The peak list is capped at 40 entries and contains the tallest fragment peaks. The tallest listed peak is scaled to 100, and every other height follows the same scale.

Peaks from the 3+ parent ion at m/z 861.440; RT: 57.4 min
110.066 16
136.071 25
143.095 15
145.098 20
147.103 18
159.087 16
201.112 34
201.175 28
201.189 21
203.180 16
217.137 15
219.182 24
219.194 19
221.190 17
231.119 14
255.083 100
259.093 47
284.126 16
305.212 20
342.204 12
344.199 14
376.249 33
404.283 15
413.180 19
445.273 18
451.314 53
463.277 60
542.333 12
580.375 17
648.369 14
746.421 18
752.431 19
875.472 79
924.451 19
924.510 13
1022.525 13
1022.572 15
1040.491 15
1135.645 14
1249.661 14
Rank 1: [iTRAQ8plex]-ASPWEFLNFFDGDGDEK[iTRAQ8plex]
Certainty: 0.99
Modified residues: an iTRAQ 8-plex tag on the N-terminus and an iTRAQ 8-plex tag on K17 | Molecular formula: C105[13C]14H168N26[15N]2O36 | Monoisotopic mass: 2581.2586 Da | Matched intensity: 37% | From protein: DUF632 domain-containing protein (Ahy_B06g080318, A0A444YHM4) | Measured neutral mass: 2581.298 Da
Peak assignments:
305.21  tag ion
376.25  b1
413.18  int(PWE)
445.27  b2-H2O
451.31  y1
463.28  b2
542.33  b3-H2O
746.42  b4
875.47  b5
924.45  y6
1022.53  b6
1249.66  b8

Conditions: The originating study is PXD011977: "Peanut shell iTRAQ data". Sample origin: Arachis hypogaea. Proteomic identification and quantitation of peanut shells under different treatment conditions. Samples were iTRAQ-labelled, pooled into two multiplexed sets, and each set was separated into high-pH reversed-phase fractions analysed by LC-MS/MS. Sample conditions: run type: fraction series; material: shell; extract: high-pH reversed-phase peptide fraction; itraq channels: mixed treatment conditions. Protease for the digest: trypsin. What were the spectra measured on? TripleTOF 5600.